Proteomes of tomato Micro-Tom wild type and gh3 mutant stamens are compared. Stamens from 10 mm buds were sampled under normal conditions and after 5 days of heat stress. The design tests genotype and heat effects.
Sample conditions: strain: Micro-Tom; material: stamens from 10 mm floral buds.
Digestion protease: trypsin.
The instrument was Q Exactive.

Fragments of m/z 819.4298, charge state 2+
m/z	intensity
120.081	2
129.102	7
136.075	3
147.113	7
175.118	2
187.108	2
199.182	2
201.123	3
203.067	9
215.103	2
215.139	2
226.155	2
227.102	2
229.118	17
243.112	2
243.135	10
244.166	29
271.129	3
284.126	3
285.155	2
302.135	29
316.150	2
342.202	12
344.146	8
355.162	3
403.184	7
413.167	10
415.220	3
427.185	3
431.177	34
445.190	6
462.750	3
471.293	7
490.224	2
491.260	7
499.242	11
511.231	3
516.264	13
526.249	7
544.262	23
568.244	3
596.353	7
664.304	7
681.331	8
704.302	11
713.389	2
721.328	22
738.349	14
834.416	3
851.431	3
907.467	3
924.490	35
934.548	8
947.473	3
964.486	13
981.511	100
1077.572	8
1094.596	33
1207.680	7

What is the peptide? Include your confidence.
{"SDVELLGPNNQNLPK": "99%"}

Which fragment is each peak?
147.113: y1 +K, 244.166: y2 +P, 471.293: y4 +NL, 713.389: y6 +NQ, 924.490: y8 +PN, 462.750: y8^2, 981.511: y9 +G, 491.260: y9^2, 1094.596: y10 +L, 1207.680: y11 +L, 203.067: b2 +SD, 302.135: b3 +V, 431.177: b4 +E, 544.262: b5 +L, 129.102: y1-18, 226.155: y2-18, 964.486: y9-17, 1077.572: y10-17, 284.126: b3-18, 413.167: b4-18, 526.249: b5-18, 403.184: a4, 516.264: a5, 187.108: int. DV-28, 201.123: int. VE-28, 215.103: int. DV, 215.139: int. EL-28, 229.118: int. VE, 243.135: int. EL, 342.202: int. VEL, 344.146: int. DVE, 568.244: int. PNNQN, 681.331: int. PNNQNL

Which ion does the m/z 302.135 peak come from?
That peak, m/z 302.135, is b3: the first 3 residues (SDV), charge 1+.

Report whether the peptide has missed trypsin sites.
No missed cleavages.